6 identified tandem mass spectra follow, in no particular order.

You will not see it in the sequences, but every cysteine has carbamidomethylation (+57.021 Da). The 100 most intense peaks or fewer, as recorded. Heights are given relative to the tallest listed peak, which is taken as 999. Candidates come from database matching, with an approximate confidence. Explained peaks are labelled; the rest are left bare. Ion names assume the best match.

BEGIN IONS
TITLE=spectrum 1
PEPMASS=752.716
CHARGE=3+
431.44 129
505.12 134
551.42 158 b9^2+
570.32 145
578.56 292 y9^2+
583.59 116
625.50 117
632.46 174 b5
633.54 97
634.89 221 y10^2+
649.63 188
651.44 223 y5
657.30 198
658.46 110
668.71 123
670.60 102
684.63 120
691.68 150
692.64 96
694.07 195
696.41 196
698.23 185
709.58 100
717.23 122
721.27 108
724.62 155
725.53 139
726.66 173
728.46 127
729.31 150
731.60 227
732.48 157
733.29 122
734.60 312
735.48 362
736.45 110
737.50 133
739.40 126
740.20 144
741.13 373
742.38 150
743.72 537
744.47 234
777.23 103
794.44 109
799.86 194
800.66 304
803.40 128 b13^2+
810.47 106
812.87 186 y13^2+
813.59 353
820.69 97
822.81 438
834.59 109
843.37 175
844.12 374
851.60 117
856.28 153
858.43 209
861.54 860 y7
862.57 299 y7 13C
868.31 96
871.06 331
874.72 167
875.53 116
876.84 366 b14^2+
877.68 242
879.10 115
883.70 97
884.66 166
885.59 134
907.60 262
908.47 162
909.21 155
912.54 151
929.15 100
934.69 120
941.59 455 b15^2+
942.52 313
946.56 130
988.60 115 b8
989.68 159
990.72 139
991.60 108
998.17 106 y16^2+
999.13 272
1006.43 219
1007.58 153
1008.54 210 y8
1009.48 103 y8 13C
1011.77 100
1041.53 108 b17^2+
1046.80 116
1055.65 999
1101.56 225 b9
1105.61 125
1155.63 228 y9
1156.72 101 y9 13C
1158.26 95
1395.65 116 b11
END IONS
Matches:
1) NFQEILENIFM(ox)PLFEVTR	fairly high, 90%
Monoisotopic mass: 2255.1296 Da | Intensity explained: 24% | Order not shown by the fragments: N1-F2, Q3-I5, L6-N8, P12-L13, V16-T17

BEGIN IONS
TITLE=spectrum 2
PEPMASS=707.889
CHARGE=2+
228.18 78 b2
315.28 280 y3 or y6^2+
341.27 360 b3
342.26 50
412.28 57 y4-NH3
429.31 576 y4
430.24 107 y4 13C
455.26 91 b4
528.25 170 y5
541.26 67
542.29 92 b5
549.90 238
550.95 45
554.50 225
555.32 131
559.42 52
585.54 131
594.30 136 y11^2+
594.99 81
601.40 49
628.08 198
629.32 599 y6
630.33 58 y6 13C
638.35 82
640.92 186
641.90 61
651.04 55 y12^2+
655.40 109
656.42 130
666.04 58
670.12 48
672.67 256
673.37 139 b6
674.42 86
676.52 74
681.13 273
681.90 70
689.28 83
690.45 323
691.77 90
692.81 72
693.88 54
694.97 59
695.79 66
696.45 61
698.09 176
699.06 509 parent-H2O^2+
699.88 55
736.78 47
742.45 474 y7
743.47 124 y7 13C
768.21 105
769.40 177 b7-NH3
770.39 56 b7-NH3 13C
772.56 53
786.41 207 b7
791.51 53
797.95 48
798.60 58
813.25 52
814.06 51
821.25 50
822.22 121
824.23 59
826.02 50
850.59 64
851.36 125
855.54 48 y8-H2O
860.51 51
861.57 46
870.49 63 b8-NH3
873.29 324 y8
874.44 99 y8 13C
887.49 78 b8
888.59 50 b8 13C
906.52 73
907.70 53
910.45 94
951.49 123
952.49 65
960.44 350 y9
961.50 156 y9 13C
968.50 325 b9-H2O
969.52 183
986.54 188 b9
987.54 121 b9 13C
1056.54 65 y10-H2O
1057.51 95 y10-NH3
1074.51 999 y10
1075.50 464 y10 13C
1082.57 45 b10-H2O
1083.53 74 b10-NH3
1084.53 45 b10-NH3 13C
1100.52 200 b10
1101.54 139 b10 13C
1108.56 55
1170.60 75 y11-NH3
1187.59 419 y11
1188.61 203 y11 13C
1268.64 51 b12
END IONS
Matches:
1) NLINSMLTVNPAK	high, 99%
Monoisotopic mass: 1413.7650 Da | Intensity explained: 62% | Order not shown by the fragments: P11-A12

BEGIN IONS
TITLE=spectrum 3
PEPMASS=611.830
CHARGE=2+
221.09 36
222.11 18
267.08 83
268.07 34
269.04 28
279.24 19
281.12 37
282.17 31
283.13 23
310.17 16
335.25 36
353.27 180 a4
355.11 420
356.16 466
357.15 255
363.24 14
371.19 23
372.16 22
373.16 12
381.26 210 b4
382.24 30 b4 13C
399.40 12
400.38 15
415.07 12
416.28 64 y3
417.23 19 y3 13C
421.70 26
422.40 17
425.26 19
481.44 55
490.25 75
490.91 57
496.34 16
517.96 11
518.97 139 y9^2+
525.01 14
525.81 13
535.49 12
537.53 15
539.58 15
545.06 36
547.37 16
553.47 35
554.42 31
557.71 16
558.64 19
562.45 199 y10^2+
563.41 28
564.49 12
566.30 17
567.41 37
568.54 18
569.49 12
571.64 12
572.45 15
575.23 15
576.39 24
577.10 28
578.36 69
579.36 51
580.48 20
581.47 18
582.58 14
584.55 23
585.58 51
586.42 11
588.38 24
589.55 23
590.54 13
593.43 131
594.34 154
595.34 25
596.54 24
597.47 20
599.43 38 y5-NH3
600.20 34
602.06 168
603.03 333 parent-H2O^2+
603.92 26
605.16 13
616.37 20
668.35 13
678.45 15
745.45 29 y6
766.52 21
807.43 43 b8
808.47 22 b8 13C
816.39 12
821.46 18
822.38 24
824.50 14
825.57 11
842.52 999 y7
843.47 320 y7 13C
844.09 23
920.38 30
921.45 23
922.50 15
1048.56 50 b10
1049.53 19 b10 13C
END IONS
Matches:
1) VSGHPEAEIKR	high, 99%
Monoisotopic mass: 1221.6466 Da | Intensity explained: 44% | Order not shown by the fragments: G3-H4, E6-E8, I9-K10

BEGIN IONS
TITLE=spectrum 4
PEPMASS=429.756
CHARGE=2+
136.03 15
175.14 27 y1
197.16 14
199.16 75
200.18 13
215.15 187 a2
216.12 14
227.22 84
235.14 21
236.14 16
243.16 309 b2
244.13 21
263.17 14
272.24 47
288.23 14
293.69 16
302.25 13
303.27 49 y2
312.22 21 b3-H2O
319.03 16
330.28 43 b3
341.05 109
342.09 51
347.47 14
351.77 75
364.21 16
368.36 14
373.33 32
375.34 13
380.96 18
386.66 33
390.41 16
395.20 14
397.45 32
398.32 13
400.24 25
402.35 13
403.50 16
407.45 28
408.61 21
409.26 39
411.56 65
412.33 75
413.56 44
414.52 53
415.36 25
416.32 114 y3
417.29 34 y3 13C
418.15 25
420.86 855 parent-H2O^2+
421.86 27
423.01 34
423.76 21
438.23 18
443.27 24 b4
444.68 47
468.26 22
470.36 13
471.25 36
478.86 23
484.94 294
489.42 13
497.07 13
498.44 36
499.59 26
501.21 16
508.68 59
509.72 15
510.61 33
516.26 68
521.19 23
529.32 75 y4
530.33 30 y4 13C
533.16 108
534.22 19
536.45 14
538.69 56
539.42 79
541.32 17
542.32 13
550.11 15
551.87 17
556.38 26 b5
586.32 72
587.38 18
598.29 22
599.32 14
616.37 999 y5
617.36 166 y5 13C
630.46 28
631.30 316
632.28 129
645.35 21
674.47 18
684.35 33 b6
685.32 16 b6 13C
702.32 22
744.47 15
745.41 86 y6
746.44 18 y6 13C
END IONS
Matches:
1) IESLLQR	fairly high, 95%
Monoisotopic mass: 857.4971 Da | Intensity explained: 50% | Order not shown by the fragments: none

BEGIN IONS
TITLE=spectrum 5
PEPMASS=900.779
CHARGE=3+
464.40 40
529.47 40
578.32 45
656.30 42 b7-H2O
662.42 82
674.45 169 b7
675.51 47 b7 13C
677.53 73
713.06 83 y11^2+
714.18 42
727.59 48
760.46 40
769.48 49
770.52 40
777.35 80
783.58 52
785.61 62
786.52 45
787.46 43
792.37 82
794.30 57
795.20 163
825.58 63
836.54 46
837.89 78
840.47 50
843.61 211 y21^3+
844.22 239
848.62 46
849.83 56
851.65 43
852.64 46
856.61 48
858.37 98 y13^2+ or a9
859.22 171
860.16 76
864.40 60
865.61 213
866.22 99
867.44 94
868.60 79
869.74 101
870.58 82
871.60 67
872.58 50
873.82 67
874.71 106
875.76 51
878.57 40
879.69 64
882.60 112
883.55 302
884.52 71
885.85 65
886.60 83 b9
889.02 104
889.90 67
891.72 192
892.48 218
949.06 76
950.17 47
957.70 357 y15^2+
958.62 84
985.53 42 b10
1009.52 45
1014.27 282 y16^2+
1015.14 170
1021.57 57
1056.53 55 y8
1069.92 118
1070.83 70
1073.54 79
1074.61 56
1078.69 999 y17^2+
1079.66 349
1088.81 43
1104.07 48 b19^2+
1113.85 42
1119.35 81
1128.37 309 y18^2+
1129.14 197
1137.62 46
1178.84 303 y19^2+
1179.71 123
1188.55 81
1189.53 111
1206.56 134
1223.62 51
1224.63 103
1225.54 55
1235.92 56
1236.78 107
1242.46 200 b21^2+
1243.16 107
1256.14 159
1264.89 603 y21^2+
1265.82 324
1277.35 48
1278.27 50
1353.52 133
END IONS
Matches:
1) TAGDTVELVVQYRPDEYNRFEAK	high, 99%
Monoisotopic mass: 2699.3191 Da | Intensity explained: 34% | Order not shown by the fragments: T1-A2, G3-D4, Q11-Y12, R13-D15, E16-R19, F20-E21, A22-K23

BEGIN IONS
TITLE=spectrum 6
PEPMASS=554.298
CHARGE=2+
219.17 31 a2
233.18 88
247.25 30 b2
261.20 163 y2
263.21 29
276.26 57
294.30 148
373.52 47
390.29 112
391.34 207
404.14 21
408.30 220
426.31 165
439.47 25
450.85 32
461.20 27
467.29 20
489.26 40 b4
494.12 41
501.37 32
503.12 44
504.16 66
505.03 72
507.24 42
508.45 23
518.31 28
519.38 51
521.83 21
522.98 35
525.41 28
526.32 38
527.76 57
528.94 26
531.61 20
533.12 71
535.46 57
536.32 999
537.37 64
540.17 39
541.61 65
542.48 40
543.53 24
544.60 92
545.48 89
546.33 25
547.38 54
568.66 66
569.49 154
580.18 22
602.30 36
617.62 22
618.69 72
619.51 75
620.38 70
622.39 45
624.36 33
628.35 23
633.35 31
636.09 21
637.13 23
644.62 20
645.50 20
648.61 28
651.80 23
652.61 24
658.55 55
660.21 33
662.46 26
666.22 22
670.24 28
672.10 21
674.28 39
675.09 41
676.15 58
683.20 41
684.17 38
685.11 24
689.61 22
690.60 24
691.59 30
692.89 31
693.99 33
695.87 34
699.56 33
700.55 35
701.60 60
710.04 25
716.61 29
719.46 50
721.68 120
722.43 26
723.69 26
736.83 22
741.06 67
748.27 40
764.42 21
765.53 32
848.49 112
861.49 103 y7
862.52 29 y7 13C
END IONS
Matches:
1) VFIENLMNK	fairly high, 90%
Monoisotopic mass: 1106.5794 Da | Intensity explained: 7% | Order not shown by the fragments: V1-F2, I3-E4, N5-M7, N8-K9

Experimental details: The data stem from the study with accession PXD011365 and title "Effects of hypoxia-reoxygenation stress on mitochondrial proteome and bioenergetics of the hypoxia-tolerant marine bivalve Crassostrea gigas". The sample analysed here came from Magallana gigas. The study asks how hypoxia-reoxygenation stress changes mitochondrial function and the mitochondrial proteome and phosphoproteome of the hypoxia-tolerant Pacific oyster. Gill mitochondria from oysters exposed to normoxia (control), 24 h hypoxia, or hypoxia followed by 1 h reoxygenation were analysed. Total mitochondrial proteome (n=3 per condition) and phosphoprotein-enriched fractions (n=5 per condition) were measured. Digestion: trypsin. Low-resolution MS/MS; allow 0.5 m/z on fragment masses.